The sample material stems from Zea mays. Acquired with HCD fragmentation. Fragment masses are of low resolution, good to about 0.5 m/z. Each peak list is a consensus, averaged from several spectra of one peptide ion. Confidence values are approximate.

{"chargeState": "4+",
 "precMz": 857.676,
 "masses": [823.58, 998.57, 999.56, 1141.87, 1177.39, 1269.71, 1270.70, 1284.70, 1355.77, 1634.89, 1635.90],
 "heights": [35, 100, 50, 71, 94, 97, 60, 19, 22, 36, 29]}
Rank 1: LEEATFLAGDNFTIADLSHLPYADHLVSDPR
Confidence: tentative
Labelled peaks:
- 823.58: y7
- 1269.71: y11
- 1270.70: y11 13C